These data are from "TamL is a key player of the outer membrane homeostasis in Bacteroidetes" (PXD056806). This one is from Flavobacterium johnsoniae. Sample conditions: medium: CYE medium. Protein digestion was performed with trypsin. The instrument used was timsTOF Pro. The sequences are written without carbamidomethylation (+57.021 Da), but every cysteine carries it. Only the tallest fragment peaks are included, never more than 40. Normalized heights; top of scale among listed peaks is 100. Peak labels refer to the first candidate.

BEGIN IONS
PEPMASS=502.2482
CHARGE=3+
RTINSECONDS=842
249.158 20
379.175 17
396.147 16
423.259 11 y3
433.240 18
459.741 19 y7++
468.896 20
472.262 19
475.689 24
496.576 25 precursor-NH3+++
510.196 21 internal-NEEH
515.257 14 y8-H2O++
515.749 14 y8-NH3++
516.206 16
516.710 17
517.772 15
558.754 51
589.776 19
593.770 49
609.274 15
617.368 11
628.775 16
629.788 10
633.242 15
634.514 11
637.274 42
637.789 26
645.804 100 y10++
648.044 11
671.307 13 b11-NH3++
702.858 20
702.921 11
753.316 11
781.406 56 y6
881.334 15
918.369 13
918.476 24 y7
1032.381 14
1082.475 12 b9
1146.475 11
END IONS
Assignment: TLNEEHKDDYLK (prob. 90%)
Molecular formula: C65H101N17O24 | Mass error: +1.5 ppm | Share of listed intensity explained: 36% | Bond coverage: 4 of 11 | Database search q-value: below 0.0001 | Observed mass: 1503.723 Da